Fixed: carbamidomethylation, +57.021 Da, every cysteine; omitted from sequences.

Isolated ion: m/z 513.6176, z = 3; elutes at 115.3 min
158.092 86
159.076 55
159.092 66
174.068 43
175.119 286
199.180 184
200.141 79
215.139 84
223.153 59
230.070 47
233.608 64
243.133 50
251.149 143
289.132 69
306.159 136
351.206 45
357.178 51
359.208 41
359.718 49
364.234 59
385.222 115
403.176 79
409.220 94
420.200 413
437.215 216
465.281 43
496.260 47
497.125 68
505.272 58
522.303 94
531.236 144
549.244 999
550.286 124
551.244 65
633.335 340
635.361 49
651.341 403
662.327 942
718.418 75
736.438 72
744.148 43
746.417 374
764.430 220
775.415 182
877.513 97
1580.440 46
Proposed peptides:
- GELHLTILLENMR - 0.99
Monoisotopic mass: 1537.8286 Da
Mass error: +1.5 ppm
Matched intensity: 80%
From protein: Large ribosomal subunit assembly factor BipA (bipA, Q1LLS3)
Location: 363-375
Precursor neutral mass: 1537.831 Da
Residues the ladder does not order: G1-H4, L5-T6
Fragment ions:
ion	m/z
y4	549.244
y5	662.327
y3	420.200
b6	651.341
b7-H2O	746.417
b6-H2O	633.335
y1	175.119
b7	764.430
b4	437.215
y6	775.415
y4-H2O	531.236
int LH	251.149
y2	306.159
b8	877.513
a4	409.220
y1-NH3	158.092
int LT	215.139
y3-NH3	403.176
a7	736.438
y2-NH3	289.132
int LH-CO	223.153
int LHL	364.234
a2	159.076
int LEN	357.178
int EL	243.133
int LHLT	465.281

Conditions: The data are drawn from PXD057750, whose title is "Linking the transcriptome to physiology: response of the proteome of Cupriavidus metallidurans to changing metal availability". Organism: Cupriavidus metallidurans CH34. The sample: medium: Tris-buffered mineral salt medium with sodium gluconate. enzyme=trypsin. Peptides were fragmented with HCD and the spectra were recorded on Orbitrap Exploris 480.